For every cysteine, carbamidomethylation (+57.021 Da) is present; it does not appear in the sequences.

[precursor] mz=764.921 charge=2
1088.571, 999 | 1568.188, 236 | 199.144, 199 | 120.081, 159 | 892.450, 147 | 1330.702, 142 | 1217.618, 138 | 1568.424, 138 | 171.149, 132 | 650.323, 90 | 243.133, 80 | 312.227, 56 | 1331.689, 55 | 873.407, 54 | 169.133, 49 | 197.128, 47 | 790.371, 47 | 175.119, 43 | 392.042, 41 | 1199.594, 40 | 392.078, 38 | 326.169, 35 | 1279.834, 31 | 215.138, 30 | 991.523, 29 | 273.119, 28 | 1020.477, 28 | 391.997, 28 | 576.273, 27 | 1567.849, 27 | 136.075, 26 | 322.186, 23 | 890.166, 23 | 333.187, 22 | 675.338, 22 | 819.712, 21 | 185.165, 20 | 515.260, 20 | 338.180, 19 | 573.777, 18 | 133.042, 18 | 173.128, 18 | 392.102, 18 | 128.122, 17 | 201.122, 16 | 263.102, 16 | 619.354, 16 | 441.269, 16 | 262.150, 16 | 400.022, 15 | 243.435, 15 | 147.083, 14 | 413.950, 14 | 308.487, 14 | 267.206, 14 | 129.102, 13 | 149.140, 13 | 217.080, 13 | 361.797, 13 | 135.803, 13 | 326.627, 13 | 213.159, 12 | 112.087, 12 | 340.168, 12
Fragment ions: 175.119 (y1+); 322.186 (y2+); 650.323 (y5+); 892.450 (y7+); 991.523 (y8+); 1088.571 (y9+); 1217.618 (y10+); 1330.702 (y11+); 199.144 (b2+); 312.227 (b3+); 441.269 (b4+); 1199.594 (y10-H2O+); 171.149 (a2+); 169.133 (int PV-CO); 185.165 (int VI-CO); 197.128 (int PV); 213.159 (int VI); 215.138 (int IE-CO); 243.133 (int IE); 326.169 (int EPV); 112.087 (imm. R-NH3); 120.081 (imm. F)
First choice: VVIEPVELAQEFR
Probability: 99%
Other contenders: none found
PTMs: none
Elemental formula: C70H113N17O21
Share of listed intensity explained: 66%
Bonds covered: 8 of 12
Protein match: NADH dehydrogenase [ubiquinone] iron-sulfur protein 3, mitochondrial (A0A3Q0KJ51)
Location: 210-222
Species: Schistosoma mansoni
Measured neutral mass: 1527.827 Da
Order taken from the database: E7-L8, A9-E11

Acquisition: Biological source: Schistosoma mansoni. Enzymatic digestion was performed using trypsin. The instrument in this experiment was Q Exactive HF.